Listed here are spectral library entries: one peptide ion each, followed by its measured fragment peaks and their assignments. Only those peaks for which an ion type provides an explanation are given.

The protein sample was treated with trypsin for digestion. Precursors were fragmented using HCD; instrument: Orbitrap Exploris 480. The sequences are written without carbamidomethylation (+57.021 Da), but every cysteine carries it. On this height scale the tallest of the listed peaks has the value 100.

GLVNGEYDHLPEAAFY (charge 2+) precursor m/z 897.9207
110.072 = 6 "immonium H"; 120.081 = 100 "immonium F"; 136.076 = 19 "immonium Y"; 143.118 = 20 "a2"; 171.113 = 17 "b2"; 182.081 = 18 "y1"; 191.118 = 13 "int(AF-CO)"; 214.118 = 8 "int(VN)"; 219.113 = 13 "int(AF)"; 227.100 = 6 "int(PE)"
270.181 = 10 "b3"; 298.141 = 11 "int(PEA)"; 329.150 = 63 "y2"; 697.322 = 12 "y6"; 985.442 = 6 "b9"; 1098.524 = 32 "b10"; 1225.569 = 8 "y10"; 1296.613 = 10 "a12"; 1324.625 = 10 "b12"; 1395.652 = 11 "b13"
1411.612 = 10 "y12"; 1449.659 = 6 "b14-NH3"; 1466.683 = 35 "b14"; 1525.648 = 11 "y13"
Confidence: 99%

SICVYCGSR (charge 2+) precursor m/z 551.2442
133.043 = 30 "immonium C(cam)"; 136.076 = 11 "immonium Y"; 173.128 = 100 "a2"; 175.119 = 56 "y1"; 201.123 = 28 "b2"; 361.148 = 13 "b3"; 479.198 = 15 "y4"; 642.264 = 69 "y5"; 741.333 = 40 "y6"; 901.362 = 90 "y7"
Confidence: 99%

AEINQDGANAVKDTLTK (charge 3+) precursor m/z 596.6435
101.071 = 12 "immonium Q"; 102.055 = 26 "immonium E"; 129.102 = 36 "y1-H2O"; 130.086 = 10 "y1-NH3"; 147.113 = 20 "y1"; 173.092 = 60 "a2"; 201.087 = 100 "b2"; 215.139 = 10 "int(TL)"; 228.134 = 18 "int(IN)"; 243.107 = 14 "int(NQ)"
248.159 = 15 "y2"; 314.172 = 9 "b3"; 462.292 = 9 "y4"; 559.319 = 14 "y11 2+"; 607.818 = 18 "y12-H2O 2+"; 616.828 = 33 "y12 2+"; 671.848 = 12 "y13-H2O 2+"; 672.347 = 29 "y13-NH3 2+"; 680.854 = 17 "y13 2+"; 705.417 = 14 "y6"
729.358 = 15 "y14-NH3 2+"; 737.879 = 50 "y14 2+"; 794.421 = 18 "y15 2+"; 875.511 = 9 "y8"; 989.554 = 9 "y9"; 1232.638 = 17 "y12"
Confidence: 99%

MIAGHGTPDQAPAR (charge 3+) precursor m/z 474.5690
101.071 = 20 "immonium Q"; 104.053 = 48 "immonium M"; 110.071 = 42 "immonium H"; 175.119 = 35 "y1"; 217.136 = 100 "a2"; 245.130 = 15 "b2"; 266.123 = 16 "int(AGH)"; 343.207 = 44 "y3"; 377.694 = 12 "y7 2+"; 414.249 = 25 "y4"
525.267 = 20 "y10 2+"; 542.313 = 27 "y5"; 589.292 = 27 "y12 2+"; 645.824 = 12 "y13 2+"; 657.325 = 13 "y6"; 668.317 = 15 "b7"; 754.383 = 41 "y7"; 855.430 = 13 "y8"; 912.454 = 29 "y9"
Confidence: 99%

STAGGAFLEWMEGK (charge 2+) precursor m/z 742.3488
102.055 = 45 "immonium E"; 104.053 = 54 "immonium M"; 120.081 = 91 "immonium F"; 129.102 = 100 "y1-H2O"; 147.113 = 65 "y1"; 159.091 = 73 "immonium W"; 161.093 = 42 "a2"; 171.077 = 70 "b2-H2O"; 186.088 = 53 "int(AGG)"; 186.125 = 46 "y2-H2O"
189.087 = 68 "b2"; 242.114 = 64 "b3-H2O"; 650.299 = 47 "y5"; 779.344 = 72 "y6"; 875.400 = 58 "y7-NH3"; 892.425 = 68 "y7"; 1039.495 = 93 "y8"; 1224.576 = 65 "y11"
Confidence: 99%